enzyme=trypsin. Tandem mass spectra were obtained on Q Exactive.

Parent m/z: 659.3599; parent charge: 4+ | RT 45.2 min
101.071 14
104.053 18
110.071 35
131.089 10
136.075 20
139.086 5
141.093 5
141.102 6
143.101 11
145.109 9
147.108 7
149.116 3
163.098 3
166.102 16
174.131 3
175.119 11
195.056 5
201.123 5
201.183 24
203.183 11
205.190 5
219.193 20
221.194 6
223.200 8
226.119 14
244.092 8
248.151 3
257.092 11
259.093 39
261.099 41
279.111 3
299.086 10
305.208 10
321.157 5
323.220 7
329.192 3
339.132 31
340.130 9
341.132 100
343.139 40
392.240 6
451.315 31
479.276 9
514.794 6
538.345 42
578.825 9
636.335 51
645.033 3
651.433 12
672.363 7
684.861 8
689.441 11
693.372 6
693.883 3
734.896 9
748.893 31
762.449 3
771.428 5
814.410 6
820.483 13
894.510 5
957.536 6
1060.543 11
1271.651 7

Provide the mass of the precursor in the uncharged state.
2633.410 Da. Working: subtract the proton mass 1.00728 from the m/z, then multiply by 4.

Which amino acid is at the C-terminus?
Lysine, K.

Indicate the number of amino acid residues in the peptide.
18 residues in total.

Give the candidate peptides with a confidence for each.
[iTRAQ8plex]-SILAMHAQDPQMLDQLSK[iTRAQ8plex]
Reliability: high
Alternative assignments: nothing close

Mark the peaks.
101.07 -> Q immonium | 104.05 -> M immonium | 110.07 -> H immonium | 305.21 -> intact tag | 392.24 -> b1 | 451.32 -> y1 | 479.28 -> b6++ | 514.79 -> b7++ | 538.35 -> y2 | 578.83 -> b8++ | 636.34 -> b9++ | 651.43 -> y3 | 684.86 -> b10++ | 689.44 -> b4 | 748.89 -> b11++ | 762.45 -> y4-NH3 | 814.41 -> b12++ | 820.48 -> b5 | 894.51 -> y5 | 957.54 -> b6 | 1271.65 -> b9

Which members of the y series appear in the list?
y1, y2, y3 and y5.

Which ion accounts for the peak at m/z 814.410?
At m/z 814.410: b12++, corresponding to the first 12 residues (SILAMHAQDPQM), charge 2+.